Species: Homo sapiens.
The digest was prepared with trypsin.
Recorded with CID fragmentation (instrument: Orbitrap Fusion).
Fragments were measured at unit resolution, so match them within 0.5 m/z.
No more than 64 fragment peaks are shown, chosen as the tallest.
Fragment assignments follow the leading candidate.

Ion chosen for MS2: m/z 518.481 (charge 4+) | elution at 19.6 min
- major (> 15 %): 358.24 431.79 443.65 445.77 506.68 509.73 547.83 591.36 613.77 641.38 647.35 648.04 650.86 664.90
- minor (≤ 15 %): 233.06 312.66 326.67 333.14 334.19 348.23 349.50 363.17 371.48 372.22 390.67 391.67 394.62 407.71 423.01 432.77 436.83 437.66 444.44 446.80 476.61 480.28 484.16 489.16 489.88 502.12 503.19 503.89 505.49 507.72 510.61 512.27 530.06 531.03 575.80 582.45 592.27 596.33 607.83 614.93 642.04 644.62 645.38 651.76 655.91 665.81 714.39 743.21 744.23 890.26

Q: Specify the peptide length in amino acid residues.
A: Length: 17 residues.

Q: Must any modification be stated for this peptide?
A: Yes. The peptide carries the following: carbamidomethylation on C5 and a heavy SILAC label on R17.

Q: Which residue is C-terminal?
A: Arginine [R].

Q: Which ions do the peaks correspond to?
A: y8²⁺ (512.27), y9²⁺ (547.83), y10²⁺ (591.36), y10³⁺ (394.62), y11²⁺ (664.90), y11³⁺ (443.65), y12²⁺ (714.39), y15³⁺ (613.77), y16³⁺ (647.35), b2 (233.06), b4 (484.16), b6 (743.21), b6²⁺ (372.22), b7 (890.26), b7²⁺ (445.77), b8²⁺ (489.16), y11-H2O²⁺ (655.91), b6 iso1 (744.23)

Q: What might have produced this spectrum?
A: MTNHC[Carbamidomethyl]VFSANEDHETIR[Label:13C(6)15N(4)] (prob. 99%)